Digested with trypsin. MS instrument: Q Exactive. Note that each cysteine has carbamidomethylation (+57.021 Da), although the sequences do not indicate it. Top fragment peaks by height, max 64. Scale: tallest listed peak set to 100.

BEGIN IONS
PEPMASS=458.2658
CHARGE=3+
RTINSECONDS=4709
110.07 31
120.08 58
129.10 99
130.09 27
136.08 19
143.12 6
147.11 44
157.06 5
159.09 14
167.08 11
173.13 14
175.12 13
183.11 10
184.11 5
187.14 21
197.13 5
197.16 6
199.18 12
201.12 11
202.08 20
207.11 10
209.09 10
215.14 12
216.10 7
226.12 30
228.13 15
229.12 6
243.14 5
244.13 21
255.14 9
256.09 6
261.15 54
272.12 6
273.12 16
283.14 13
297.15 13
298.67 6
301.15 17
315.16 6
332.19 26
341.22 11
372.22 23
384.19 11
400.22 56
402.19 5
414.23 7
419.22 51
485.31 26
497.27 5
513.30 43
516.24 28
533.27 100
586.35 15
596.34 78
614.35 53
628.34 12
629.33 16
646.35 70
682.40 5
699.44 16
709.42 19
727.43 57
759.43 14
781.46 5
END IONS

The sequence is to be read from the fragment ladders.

The neutral mass is 1371.776 Da for the 3+ precursor at m/z 458.2658.

For the y series, read from the C-terminus and start from water plus a proton (19.018):
y1 147.11: +128.09 = K
y2 261.15: +114.04 = N
y3 332.19: +71.04 = A
y4 419.22: +87.03 = S
y5 533.27: +114.05 = N
y6 646.35: +113.08 = L/I
y7 759.43: +113.08 = L/I
From the last y ion to the whole peptide (MH+): 613.35 = a gap (residues unknown)

b-ion ladder, read starting at the N-terminus, from a single proton (1.007):
b(n) 301.15: +300.14 = a gap (residues unknown)
b(n) 400.22: +99.07 = V
b(n) 513.30: +113.08 = L/I
b(n) 614.35: +101.05 = T
b(n) 727.43: +113.08 = L/I

Reading, N- to C-terminus: <300.14>VLTLLNSANK (unresolved stretches are given as masses). I and L are not distinguished.

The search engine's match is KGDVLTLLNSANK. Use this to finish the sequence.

300.14 Da is KGD, whose residues add up to 300.143.
Total: 1371.772 Da calculated, 1371.776 Da from the precursor.

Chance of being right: 99%
Peak labels: 129.10: y1-H2O+, 130.09: y1-NH3+, 147.11: y1+, 187.14: int. LT-CO, 197.13: int. LT-H2O, 202.08: int. NS, 215.14: int. LT, 228.13: int. LN, 243.14: y2-H2O+, 244.13: y2-NH3+, 261.15: y2+, 272.12: int. GDV, 273.12: int. NSA, 283.14: b3-H2O+, 298.67: b6-H2O++, 301.15: b3+, 315.16: y3-NH3+, 332.19: y3+, 341.22: int. LLN, 372.22: a4+, 400.22: b4+, 402.19: y4-NH3+, 419.22: y4+, 485.31: a5+, 513.30: b5+, 516.24: y5-NH3+, 533.27: y5+, 586.35: a6+, 596.34: b6-H2O+, 614.35: b6+, 628.34: y6-H2O+, 629.33: y6-NH3+, 646.35: y6+, 699.44: a7+, 709.42: b7-H2O+, 727.43: b7+, 759.43: y7+